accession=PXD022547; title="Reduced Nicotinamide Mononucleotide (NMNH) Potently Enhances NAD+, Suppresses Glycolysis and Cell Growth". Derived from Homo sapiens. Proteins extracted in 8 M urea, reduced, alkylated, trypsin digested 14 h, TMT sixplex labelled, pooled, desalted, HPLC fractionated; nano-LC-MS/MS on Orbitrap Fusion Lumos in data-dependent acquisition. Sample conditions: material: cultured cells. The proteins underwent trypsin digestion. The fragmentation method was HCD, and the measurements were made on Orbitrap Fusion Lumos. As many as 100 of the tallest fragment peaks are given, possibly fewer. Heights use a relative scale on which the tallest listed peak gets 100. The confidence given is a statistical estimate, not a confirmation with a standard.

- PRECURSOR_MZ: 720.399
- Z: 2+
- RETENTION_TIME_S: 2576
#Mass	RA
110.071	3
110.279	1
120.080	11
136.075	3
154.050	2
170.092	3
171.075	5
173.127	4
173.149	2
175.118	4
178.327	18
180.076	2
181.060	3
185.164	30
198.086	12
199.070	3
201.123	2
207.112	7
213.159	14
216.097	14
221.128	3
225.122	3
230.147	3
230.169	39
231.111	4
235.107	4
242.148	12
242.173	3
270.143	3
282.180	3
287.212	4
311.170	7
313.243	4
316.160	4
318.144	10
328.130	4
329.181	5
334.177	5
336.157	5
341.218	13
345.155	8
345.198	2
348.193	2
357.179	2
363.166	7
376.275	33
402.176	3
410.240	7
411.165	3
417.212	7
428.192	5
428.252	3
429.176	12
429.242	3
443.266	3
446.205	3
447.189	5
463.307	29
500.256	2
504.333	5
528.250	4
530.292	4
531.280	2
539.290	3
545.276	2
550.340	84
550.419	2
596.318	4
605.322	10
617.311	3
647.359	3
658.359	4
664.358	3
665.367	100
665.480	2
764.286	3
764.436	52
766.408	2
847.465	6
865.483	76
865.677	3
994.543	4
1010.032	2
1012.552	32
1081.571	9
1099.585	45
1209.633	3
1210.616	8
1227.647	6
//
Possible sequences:
- VLQSFTVDSSK(tmt) (99%)
PTMs: a TMT 6/10/11-plex tag on K11 | Molecular formula: C61[13C]4H107N14[15N]O21 | Calculated mass: 1438.7870 Da | Share of listed intensity explained: 80% | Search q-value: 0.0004 | Source protein: Filamin-B (FLNB, O75369) | Protein positions: 1439-1449 | Protein's organism: Homo sapiens | Measured neutral mass: 1438.783 Da | Stretches of unproven order: V1-L2
Ions assigned: 376.28 -> y1; 463.31 -> y2; 550.34 -> y3; 665.37 -> y4; 764.44 -> y5; 865.48 -> y6; 1012.55 -> y7; 1099.59 -> y8; 1227.65 -> y9; 213.16 -> b2; 341.22 -> b3; 428.25 -> b4; 647.36 -> y4-H2O; 847.47 -> y6-H2O; 994.54 -> y7-H2O; 1081.57 -> y8-H2O; 1209.63 -> y9-H2O; 1210.62 -> y9-NH3; 605.32 -> y9-H2O^2+; 410.24 -> b4-H2O; 658.36 -> b6-H2O; 185.16 -> a2; 173.13 -> internal TV-CO; 198.09 -> internal QS-H2O; 201.12 -> internal TV; 207.11 -> internal SF-CO; 216.10 -> internal QS; 235.11 -> internal SF; 242.15 -> internal LQ; 311.17 -> internal LQS-H2O; 318.14 -> internal SFT-H2O; 329.18 -> internal LQS; 336.16 -> internal SFT; 345.16 -> internal QSF-H2O; 348.19 -> internal FTV; 363.17 -> internal QSF; 120.08 -> imm. F; 230.17 -> intact tag